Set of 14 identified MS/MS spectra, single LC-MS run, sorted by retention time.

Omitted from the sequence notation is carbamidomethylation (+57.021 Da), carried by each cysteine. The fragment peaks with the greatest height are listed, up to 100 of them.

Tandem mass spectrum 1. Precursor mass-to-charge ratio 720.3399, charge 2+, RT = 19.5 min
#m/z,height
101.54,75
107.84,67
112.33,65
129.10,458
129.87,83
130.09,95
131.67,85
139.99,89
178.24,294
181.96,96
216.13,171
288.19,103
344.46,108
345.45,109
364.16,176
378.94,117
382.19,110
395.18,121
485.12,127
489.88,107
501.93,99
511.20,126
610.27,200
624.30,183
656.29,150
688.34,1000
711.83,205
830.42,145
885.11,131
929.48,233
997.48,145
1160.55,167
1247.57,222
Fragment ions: 364.16 -> y3 +GCK; 511.20 -> y4 +M[+15.9949]; 610.27 -> y5 +V; 656.29 -> y12²⁺; 216.13 -> b2 +KS; 830.42 -> b8; 929.48 -> b9 +V; 129.10 -> y1-H2O; 130.09 -> y1-NH3; 997.48 -> y10-CH4SO; 1160.55 -> y11-CH4SO; 1247.57 -> y12-CH4SO; 624.30 -> y12-CH4SO²⁺; 688.34 -> prec-CH4SO²⁺; 711.83 -> prec-NH3²⁺
Matches:
1. KSYGGSHIVM[+15.9949]GCK (high)
Precursor error: -3.1 ppm

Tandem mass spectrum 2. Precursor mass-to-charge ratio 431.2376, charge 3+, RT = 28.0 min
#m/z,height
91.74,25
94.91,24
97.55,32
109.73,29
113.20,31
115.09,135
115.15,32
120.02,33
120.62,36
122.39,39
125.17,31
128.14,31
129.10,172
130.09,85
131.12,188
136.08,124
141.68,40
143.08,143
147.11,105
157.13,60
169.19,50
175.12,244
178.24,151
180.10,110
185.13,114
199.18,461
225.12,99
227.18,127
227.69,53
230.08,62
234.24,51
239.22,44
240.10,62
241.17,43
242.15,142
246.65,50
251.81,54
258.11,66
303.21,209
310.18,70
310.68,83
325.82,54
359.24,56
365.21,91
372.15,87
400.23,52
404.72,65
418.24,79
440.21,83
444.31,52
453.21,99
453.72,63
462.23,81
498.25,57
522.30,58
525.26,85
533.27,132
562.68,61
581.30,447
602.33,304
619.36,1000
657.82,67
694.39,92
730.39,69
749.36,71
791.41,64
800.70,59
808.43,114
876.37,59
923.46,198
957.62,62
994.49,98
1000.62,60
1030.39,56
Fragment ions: 147.11 -> y1 +K; 303.21 -> y2 +R; 418.24 -> y3 +D; 581.30 -> y4 +Y; 694.39 -> y5 +I; 808.43 -> y6 +N; 404.72 -> y6²⁺; 923.46 -> y7 +D; 462.23 -> y7²⁺; 994.49 -> y8 +A; 533.27 -> y9²⁺ +A; 227.18 -> b2 +II; 129.10 -> y1-H2O; 130.09 -> y1-NH3; 400.23 -> y3-H2O; 791.41 -> y6-NH3; 453.72 -> y7-NH3²⁺; 199.18 -> a2; 258.11 -> int AAD; 372.15 -> int AADN; 136.08 -> immonium Y
Matches:
1. IIAADNIYDRK (very high)
Precursor error: -1.7 ppm

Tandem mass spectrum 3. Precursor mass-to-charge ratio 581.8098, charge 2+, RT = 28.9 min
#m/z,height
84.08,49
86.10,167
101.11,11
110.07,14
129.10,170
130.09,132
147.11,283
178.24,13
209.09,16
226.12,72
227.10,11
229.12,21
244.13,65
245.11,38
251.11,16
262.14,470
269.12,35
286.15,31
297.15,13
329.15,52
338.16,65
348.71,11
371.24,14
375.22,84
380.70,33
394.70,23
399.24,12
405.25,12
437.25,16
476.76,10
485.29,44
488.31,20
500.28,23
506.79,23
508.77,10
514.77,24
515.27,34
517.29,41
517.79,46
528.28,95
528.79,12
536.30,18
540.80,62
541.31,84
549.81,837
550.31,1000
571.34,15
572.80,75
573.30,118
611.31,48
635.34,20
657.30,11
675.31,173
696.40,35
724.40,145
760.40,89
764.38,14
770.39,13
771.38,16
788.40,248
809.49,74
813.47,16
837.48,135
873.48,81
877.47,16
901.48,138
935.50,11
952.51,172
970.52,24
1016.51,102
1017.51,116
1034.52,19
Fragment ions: 147.11 -> y1 +K; 262.14 -> y2 +D; 375.22 -> y3 +I; 488.31 -> y4 +L; 635.34 -> y5 +M[+15.9949]; 764.38 -> y6 +E; 877.47 -> y7 +I; 517.29 -> y8²⁺ +R; 286.15 -> b2 +ER; 399.24 -> b3 +I; 528.28 -> b4 +E; 675.31 -> b5 +M[+15.9949]; 338.16 -> b5²⁺; 788.40 -> b6 +L; 394.70 -> b6²⁺; 901.48 -> b7 +I; 1016.51 -> b8 +D; 129.10 -> y1-H2O; 130.09 -> y1-NH3; 244.13 -> y2-H2O; 245.11 -> y2-NH3; 571.34 -> y5-CH4SO; 813.47 -> y7-CH4SO; 485.29 -> y8-CH4SO²⁺; 508.77 -> y8-NH3²⁺; 269.12 -> b2-NH3; 611.31 -> b5-CH4SO; 657.30 -> b5-H2O; 329.15 -> b5-H2O²⁺; 724.40 -> b6-CH4SO; 770.39 -> b6-H2O; 837.48 -> b7-CH4SO; 952.51 -> b8-CH4SO; 371.24 -> a3; 500.28 -> a4; 760.40 -> a6; 873.48 -> a7; 549.81 -> prec-CH4SO²⁺; 572.80 -> prec-H2O²⁺; 229.12 -> int ID; 84.08 -> immonium K-NH3; 86.10 -> immonium L/I; 101.11 -> immonium K; 517.79 -> y8²⁺ isotope; 550.31 -> prec-CH4SO²⁺ isotope; 1017.51 -> b8 isotope
Matches:
1. ERIEM[+15.9949]LIDK (very high)
Precursor error: -1.1 ppm

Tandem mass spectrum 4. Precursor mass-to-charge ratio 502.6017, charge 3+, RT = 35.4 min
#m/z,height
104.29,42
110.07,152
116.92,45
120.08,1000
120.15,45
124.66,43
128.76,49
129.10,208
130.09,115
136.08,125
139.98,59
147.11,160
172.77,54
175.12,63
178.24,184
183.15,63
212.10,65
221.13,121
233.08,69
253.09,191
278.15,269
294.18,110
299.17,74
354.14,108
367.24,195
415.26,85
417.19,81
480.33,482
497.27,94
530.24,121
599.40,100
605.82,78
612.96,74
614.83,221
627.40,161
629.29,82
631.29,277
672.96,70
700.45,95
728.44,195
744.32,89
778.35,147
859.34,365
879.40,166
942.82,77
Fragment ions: 147.11 -> y1 +K; 278.15 -> y2 +M; 530.24 -> y4 +HD; 631.29 -> y5 +T; 778.35 -> y6 +F; 879.40 -> y7 +T; 367.24 -> b3 +RPL; 480.33 -> b4 +I; 627.40 -> b5 +F; 728.44 -> b6 +T; 614.83 -> b10²⁺; 129.10 -> y1-H2O; 130.09 -> y1-NH3; 175.12 -> b3-H2O²⁺; 605.82 -> b10-H2O²⁺; 599.40 -> a5; 700.45 -> a6; 253.09 -> int HD; 354.14 -> int THD; 110.07 -> immonium H; 120.08 -> immonium F
Matches:
1. RPLIFTFTHDMK (very high)
Precursor error: -1.8 ppm

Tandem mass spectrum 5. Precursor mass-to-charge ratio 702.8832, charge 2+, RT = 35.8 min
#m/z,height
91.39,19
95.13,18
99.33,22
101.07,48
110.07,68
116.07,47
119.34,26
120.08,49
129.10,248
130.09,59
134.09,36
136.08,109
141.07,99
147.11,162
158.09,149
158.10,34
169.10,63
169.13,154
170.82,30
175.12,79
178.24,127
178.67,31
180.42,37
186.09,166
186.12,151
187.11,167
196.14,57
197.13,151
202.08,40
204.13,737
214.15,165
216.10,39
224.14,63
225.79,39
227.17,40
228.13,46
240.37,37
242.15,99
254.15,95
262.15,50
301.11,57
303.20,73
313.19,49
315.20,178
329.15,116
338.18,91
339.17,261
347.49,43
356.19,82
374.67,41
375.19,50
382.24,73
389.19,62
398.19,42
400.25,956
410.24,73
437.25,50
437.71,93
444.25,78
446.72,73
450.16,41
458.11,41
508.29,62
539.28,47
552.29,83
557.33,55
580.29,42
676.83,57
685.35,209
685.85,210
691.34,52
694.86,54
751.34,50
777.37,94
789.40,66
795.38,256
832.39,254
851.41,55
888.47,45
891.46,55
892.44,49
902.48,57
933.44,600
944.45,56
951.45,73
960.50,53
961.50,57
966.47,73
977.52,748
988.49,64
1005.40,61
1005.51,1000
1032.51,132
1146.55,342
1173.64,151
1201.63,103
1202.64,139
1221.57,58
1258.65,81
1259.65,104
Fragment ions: 147.11 -> y1 +K; 204.13 -> y2 +G; 303.20 -> y3 +V; 400.25 -> y4 +P; 580.29 -> b4; 795.38 -> b6 +NT; 398.19 -> b6²⁺; 446.72 -> b7²⁺ +P; 1005.51 -> b8 +I; 1201.63 -> b10 +PV; 1258.65 -> b11 +G; 129.10 -> y1-H2O; 130.09 -> y1-NH3; 186.12 -> y2-H2O; 187.11 -> y2-NH3; 382.24 -> y4-H2O; 777.37 -> b6-H2O; 389.19 -> b6-H2O²⁺; 437.71 -> b7-H2O²⁺; 988.49 -> b8-NH3; 552.29 -> a4; 977.52 -> a8; 1173.64 -> a10; 254.15 -> int PVG; 120.08 -> immonium F; 1202.64 -> b10 isotope; 1259.65 -> b11 isotope
Matches:
1. RFFENTPIPVGK (very high)
Precursor error: -3.1 ppm

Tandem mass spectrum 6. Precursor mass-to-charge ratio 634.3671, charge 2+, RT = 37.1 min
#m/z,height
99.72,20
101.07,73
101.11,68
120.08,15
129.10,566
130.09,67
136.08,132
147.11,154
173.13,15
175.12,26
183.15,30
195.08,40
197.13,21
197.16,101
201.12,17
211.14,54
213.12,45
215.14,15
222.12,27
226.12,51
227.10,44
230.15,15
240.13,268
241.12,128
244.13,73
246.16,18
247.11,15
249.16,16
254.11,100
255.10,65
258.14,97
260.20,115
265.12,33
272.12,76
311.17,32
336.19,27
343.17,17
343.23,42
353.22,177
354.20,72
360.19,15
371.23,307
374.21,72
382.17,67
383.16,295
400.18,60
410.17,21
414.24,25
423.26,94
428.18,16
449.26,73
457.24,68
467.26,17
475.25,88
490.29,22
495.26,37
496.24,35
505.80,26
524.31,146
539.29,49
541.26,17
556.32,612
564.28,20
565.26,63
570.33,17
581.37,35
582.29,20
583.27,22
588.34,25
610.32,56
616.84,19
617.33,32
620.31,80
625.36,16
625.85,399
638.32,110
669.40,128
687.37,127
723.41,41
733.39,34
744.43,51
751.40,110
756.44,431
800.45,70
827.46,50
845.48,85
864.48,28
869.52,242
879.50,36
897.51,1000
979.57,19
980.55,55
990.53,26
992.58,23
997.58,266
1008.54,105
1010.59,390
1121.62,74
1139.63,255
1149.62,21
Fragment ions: 147.11 -> y1 +K; 260.20 -> y2 +L; 423.26 -> y3 +Y; 524.31 -> y4 +T; 687.37 -> y5 +Y; 800.45 -> y6 +L; 897.51 -> y7 +P; 449.26 -> y7²⁺; 1010.59 -> y8 +L; 505.80 -> y8²⁺; 1139.63 -> y9 +E; 570.33 -> y9²⁺; 258.14 -> b2 +KE; 371.23 -> b3 +L; 581.37 -> b5 +PL; 744.43 -> b6 +Y; 845.48 -> b7 +T; 1008.54 -> b8 +Y; 1121.62 -> b9 +L; 129.10 -> y1-H2O; 130.09 -> y1-NH3; 879.50 -> y7-H2O; 992.58 -> y8-H2O; 240.13 -> b2-H2O; 241.12 -> b2-NH3; 353.22 -> b3-H2O; 354.20 -> b3-NH3; 827.46 -> b7-H2O; 414.24 -> b7-H2O²⁺; 990.53 -> b8-H2O; 101.11 -> a1; 230.15 -> a2; 343.23 -> a3; 980.55 -> a8; 625.36 -> prec-H2O²⁺; 183.15 -> int LP-CO; 211.14 -> int LP; 247.11 -> int YT-H2O; 265.12 -> int YT; 374.21 -> int PLY; 410.17 -> int YTY-H2O; 428.18 -> int YTY; 475.25 -> int PLYT; 541.26 -> int LYTY; 638.32 -> int PLYTY; 751.40 -> int PLYTYL; 136.08 -> immonium Y
Matches:
1. KELPLYTYLK (very high)
Precursor error: -2.2 ppm

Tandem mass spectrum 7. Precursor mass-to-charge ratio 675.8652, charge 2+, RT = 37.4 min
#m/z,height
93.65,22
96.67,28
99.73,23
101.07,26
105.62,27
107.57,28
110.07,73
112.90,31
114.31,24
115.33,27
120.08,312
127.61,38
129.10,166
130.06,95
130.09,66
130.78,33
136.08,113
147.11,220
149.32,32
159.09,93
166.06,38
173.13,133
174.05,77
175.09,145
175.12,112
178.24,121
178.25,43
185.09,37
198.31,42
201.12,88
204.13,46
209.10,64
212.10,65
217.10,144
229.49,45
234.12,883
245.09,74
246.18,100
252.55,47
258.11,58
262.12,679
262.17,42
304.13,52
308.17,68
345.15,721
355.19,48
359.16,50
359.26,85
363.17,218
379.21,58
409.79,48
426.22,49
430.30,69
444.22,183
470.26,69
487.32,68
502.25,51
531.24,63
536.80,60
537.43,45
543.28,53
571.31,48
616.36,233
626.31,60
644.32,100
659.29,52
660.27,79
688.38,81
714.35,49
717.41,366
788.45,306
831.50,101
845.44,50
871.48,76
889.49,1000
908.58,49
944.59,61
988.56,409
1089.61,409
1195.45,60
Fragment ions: 147.11 -> y1 +K; 246.18 -> y2 +V; 359.26 -> y3 +I; 430.30 -> y4 +A; 487.32 -> y5 +G; 616.36 -> y6 +E; 717.41 -> y7 +T; 788.45 -> y8 +A; 889.49 -> y9 +T; 988.56 -> y10 +V; 1089.61 -> y11 +T; 262.12 -> b2 +NF; 363.17 -> b3 +T; 129.10 -> y1-H2O; 130.09 -> y1-NH3; 871.48 -> y9-H2O; 245.09 -> b2-NH3; 345.15 -> b3-H2O; 444.22 -> b4-H2O; 234.12 -> a2; 173.13 -> int TV-CO; 201.12 -> int TV; 258.11 -> int EGA; 359.16 -> int ATEG; 120.08 -> immonium F
Matches:
1. NFTVTATEGAIVK (very high)
Precursor error: -2.4 ppm

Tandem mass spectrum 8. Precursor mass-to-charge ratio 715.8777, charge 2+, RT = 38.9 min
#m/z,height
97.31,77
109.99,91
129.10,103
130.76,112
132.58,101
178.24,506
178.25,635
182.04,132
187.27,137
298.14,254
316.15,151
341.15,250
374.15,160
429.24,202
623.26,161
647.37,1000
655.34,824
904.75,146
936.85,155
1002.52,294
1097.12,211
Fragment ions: 429.24 -> y4; 655.34 -> y6 +PE; 316.15 -> b3 +VSE; 1002.52 -> b9; 129.10 -> y1-H2O; 298.14 -> b3-H2O; 341.15 -> int PEN
Matches:
1. VSEITFVPENPAK (high)
Precursor error: -3.1 ppm

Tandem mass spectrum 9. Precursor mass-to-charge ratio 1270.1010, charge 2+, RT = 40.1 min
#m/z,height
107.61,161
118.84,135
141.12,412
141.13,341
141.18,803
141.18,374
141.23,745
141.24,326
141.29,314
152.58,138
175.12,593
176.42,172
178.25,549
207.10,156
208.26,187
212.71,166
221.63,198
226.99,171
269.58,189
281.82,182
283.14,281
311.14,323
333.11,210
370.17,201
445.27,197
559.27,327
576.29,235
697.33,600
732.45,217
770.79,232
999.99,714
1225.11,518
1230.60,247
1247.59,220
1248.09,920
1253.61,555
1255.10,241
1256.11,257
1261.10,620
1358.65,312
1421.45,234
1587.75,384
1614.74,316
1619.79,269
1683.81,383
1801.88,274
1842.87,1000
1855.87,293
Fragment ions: 175.12 -> y1 +R; 576.29 -> y4 +CQL; 1230.60 -> y10; 1358.65 -> y11 +Q; 1587.75 -> y13 +TQ; 1842.87 -> y16 +PAS; 999.99 -> y17²⁺ +R; 311.14 -> b2 +YF; 697.33 -> b5 +TER; 1614.74 -> b14; 559.27 -> y4-NH3; 283.14 -> a2; 1261.10 -> prec-H2O²⁺
Matches:
1. YFTERPASTQQSAFSYVCQLR (high)
Precursor error: -3.4 ppm

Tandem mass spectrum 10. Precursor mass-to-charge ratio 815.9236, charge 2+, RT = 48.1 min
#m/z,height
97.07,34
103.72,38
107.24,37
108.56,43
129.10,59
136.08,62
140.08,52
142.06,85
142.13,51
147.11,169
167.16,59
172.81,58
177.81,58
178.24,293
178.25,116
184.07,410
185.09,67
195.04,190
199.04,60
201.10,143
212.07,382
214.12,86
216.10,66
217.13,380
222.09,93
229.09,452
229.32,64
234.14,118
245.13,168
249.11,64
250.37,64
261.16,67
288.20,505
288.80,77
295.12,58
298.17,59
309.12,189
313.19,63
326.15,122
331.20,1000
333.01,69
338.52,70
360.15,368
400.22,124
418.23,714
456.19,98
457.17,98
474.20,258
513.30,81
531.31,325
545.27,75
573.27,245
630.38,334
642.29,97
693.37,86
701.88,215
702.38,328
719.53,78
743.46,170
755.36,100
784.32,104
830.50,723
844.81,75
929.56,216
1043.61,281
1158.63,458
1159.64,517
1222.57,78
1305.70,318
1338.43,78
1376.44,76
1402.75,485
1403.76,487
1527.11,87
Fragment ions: 147.11 -> y1 +K; 234.14 -> y2 +S; 331.20 -> y3 +P; 418.23 -> y4 +S; 531.31 -> y5 +L; 630.38 -> y6 +V; 743.46 -> y7 +I; 830.50 -> y8 +S; 929.56 -> y9 +V; 1043.61 -> y10 +N; 1158.63 -> y11 +D; 1305.70 -> y12 +F; 1402.75 -> y13 +P; 701.88 -> y13²⁺; 229.09 -> b2 +NN; 326.15 -> b3 +P; 129.10 -> y1-H2O; 313.19 -> y3-H2O; 400.22 -> y4-H2O; 513.30 -> y5-H2O; 693.37 -> y13-NH3²⁺; 212.07 -> b2-NH3; 309.12 -> b3-NH3; 456.19 -> b4-NH3; 784.32 -> b7-NH3; 201.10 -> a2; 185.09 -> int SP; 214.12 -> int NV; 217.13 -> int PF-CO; 245.13 -> int PF; 298.17 -> int LSP; 360.15 -> int PFD; 474.20 -> int NPFD; 573.27 -> int PFDNV; 702.38 -> y13²⁺ isotope; 1159.64 -> y11 isotope; 1403.76 -> y13 isotope
Matches:
1. NNPFDNVSIVLSPSK (very high)
Precursor error: -2.2 ppm

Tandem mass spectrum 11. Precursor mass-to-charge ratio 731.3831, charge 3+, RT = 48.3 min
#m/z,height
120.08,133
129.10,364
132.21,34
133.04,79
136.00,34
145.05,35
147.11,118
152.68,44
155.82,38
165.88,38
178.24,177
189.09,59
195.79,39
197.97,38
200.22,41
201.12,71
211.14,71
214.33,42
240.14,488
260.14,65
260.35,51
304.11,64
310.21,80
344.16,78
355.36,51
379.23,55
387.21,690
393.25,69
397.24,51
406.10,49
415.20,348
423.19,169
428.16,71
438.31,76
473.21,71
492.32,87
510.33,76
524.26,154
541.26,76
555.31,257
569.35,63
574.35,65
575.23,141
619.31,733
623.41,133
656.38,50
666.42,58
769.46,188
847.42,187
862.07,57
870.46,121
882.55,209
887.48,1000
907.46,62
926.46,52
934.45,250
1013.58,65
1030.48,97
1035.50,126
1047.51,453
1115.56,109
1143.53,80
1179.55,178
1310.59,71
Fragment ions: 147.11 -> y1 +K; 423.19 -> y3 +M[+15.9949]E; 619.31 -> y5 +PV; 847.42 -> y7 +DL; 934.45 -> y8 +S; 1035.50 -> y9 +T; 1179.55 -> y11 +GS; 1310.59 -> y12 +M; 260.14 -> b2 +MK; 569.35 -> b5 +PLV; 656.38 -> b6 +S; 769.46 -> b7 +I; 882.55 -> b8 +I; 1013.58 -> b9 +M; 129.10 -> y1-H2O; 555.31 -> y5-CH4SO; 870.46 -> y8-CH4SO; 1115.56 -> y11-CH4SO; 304.11 -> int TSD; 310.21 -> int PLV; 344.16 -> int PVM[+15.9949]; 397.24 -> int PLVS; 438.31 -> int KPLV; 473.21 -> int PVM[+15.9949]E; 510.33 -> int PLVSI; 623.41 -> int PLVSII
Matches:
1. MKPLVSIIMGSTSDLPVM[+15.9949]EK (very high)
Precursor error: -1.3 ppm

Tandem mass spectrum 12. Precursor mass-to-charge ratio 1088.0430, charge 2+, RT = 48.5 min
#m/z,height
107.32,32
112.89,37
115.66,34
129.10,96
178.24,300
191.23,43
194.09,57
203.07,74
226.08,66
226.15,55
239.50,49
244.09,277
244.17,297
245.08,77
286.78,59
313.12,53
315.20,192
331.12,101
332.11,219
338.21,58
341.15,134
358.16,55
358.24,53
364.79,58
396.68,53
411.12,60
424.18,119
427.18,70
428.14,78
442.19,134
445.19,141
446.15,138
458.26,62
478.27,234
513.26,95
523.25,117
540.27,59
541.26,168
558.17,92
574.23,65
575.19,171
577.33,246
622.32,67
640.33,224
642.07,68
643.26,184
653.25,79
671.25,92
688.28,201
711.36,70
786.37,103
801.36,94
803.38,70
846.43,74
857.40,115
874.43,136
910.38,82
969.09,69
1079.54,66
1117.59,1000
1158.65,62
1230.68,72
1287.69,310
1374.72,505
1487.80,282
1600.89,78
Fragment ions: 244.17 -> y2 +PK; 315.20 -> y3 +A; 478.27 -> y4 +Y; 577.33 -> y5 +V; 1117.59 -> y10; 1230.68 -> y11 +L; 1287.69 -> y12 +G; 1374.72 -> y13 +S; 1487.80 -> y14 +L; 1600.89 -> y15 +L; 244.09 -> b2 +NE; 331.12 -> b3 +S; 446.15 -> b4 +D; 575.19 -> b5 +E; 688.28 -> b6 +L; 801.36 -> b7 +L; 129.10 -> y1-H2O; 226.15 -> y2-H2O; 226.08 -> b2-H2O; 313.12 -> b3-H2O; 428.14 -> b4-H2O; 558.17 -> b5-NH3; 671.25 -> b6-NH3; 1079.54 -> prec-NH3²⁺; 203.07 -> int SD; 245.08 -> int DE; 332.11 -> int ESD; 341.15 -> int PEN; 358.16 -> int DEL; 442.19 -> int PENT; 445.19 -> int SDEL; 541.26 -> int PENTV; 640.33 -> int PENTVV
Matches:
1. NESDELLSGLPENTVVYAPK (very high)
Precursor error: -1.3 ppm

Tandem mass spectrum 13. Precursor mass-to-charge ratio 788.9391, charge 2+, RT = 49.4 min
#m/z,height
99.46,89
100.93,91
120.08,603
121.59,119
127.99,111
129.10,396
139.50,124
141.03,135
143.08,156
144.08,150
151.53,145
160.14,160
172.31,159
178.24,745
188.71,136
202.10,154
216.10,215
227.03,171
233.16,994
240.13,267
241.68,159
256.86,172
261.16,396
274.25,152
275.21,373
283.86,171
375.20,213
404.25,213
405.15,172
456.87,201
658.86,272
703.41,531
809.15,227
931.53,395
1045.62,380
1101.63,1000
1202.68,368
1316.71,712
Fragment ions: 275.21 -> y2 +KK; 404.25 -> y3 +E; 703.41 -> y5 +WI; 931.53 -> y7 +LD; 1101.63 -> y9 +GI; 1202.68 -> y10 +T; 1316.71 -> y11 +N; 658.86 -> y11²⁺; 261.16 -> b2 +FL; 375.20 -> b3 +N; 129.10 -> y1-H2O; 233.16 -> a2; 216.10 -> int NT; 120.08 -> immonium F
Matches:
1. FLNTGILDWIEKK (very high)
Precursor error: -1.5 ppm

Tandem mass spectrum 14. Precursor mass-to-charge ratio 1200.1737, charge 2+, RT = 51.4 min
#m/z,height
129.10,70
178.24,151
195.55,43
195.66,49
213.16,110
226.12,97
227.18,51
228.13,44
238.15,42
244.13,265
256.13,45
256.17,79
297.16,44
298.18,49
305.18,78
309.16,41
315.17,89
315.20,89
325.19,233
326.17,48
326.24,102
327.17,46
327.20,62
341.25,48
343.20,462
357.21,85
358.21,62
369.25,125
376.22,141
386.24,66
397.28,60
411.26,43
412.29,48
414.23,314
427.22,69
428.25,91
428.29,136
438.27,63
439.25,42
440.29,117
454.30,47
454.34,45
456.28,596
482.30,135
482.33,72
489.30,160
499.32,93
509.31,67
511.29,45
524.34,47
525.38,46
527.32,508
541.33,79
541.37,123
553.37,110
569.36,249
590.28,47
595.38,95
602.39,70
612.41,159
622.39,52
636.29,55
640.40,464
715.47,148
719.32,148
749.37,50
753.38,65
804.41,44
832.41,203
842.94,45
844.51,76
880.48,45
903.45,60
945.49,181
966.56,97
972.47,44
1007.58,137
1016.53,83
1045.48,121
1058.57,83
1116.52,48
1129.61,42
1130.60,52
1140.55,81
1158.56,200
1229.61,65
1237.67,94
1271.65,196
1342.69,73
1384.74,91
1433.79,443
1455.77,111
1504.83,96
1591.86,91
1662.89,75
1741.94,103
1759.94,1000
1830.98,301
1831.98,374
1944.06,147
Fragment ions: 305.18 -> y3 +GTK; 376.22 -> y4 +A; 489.30 -> y5 +I; 602.39 -> y6 +I; 715.47 -> y7 +L; 844.51 -> y8 +E; 1007.58 -> y9 +Y; 1237.67 -> y11 +TE; 1433.79 -> y13 +PV; 1504.83 -> y14 +A; 1591.86 -> y15 +S; 1662.89 -> y16 +A; 1759.94 -> y17 +P; 880.48 -> y17²⁺; 1830.98 -> y18 +A; 1944.06 -> y19 +I; 357.21 -> b3 +EKV; 456.28 -> b4 +V; 569.36 -> b5 +I; 640.40 -> b6 +A; 966.56 -> b10; 842.94 -> b16²⁺; 129.10 -> y1-H2O; 358.21 -> y4-H2O; 1741.94 -> y17-H2O; 438.27 -> b4-H2O; 439.25 -> b4-NH3; 622.39 -> b6-H2O; 428.29 -> a4; 541.37 -> a5; 612.41 -> a6; 256.13 -> int PAS; 298.18 -> int PVT; 327.17 -> int APAS; 343.20 -> int IAGT; 427.22 -> int PVTE; 590.28 -> int PVTEY; 719.32 -> int PVTEYE; 1831.98 -> y18 isotope
Matches:
1. EKVVIAPASAPVTEYELIIAGTK (very high)
Precursor error: -1.3 ppm

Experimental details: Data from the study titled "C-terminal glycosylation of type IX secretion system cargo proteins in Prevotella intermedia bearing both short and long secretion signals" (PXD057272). Species sampled: Prevotella intermedia ATCC 25611 = DSM 20706. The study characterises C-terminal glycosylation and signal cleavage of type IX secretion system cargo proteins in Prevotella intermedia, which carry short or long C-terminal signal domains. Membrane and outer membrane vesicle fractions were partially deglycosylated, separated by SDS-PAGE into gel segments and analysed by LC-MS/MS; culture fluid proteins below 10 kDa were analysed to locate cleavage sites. Sample details: strain: ATCC 25611; medium: brain-heart infusion and tryptic soy broth with hemin, vitamin K and cysteine; time: 24 h growth. Enzyme used for proteolysis: trypsin. Precursors were fragmented using HCD; instrument: Orbitrap Fusion Lumos.